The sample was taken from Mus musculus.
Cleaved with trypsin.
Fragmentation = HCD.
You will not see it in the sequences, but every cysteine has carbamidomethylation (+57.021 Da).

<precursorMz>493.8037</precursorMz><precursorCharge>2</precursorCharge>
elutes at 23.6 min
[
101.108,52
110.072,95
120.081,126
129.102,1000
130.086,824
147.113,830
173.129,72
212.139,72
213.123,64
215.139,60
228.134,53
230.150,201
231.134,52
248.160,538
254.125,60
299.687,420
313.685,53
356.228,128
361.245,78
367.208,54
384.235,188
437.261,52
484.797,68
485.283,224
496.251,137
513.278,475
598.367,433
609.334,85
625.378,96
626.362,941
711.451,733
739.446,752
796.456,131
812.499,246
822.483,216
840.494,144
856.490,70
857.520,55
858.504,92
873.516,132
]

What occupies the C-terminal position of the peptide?
Lysine [K].

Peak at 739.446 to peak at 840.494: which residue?
The difference is 101.048, which corresponds to threonine (T), residue mass 101.048.

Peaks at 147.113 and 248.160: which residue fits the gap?
The spacing of 101.047 matches threonine (T), whose residue mass is 101.048.

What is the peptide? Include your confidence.
INRELLTK
Confidence: 99%

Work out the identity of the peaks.
147.113  y1 +K
248.160  y2 +T
361.245  y3 +L
873.516  y7
437.261  y7++
228.134  b2 +IN
384.235  b3 +R
513.278  b4 +E
626.362  b5 +L
313.685  b5++
739.446  b6 +L
840.494  b7 +T
129.102  y1-H2O
130.086  y1-NH3
230.150  y2-H2O
231.134  y2-NH3
856.490  y7-NH3
367.208  b3-NH3
496.251  b4-NH3
609.334  b5-NH3
822.483  b7-H2O
485.283  a4
598.367  a5
711.451  a6
812.499  a7
484.797  precursor-H2O++
215.139  int. LT
101.108  imm. K

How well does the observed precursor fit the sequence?
theoretical_mz=493.8033; error=+0.8 ppm.

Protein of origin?
Probable arginine--tRNA ligase, mitochondrial (Rars2, Q3U186), residues 92 to 99.

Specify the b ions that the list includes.
b2, b3, b4, b5, b6 and b7.

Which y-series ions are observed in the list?
y1, y2, y3 and y7.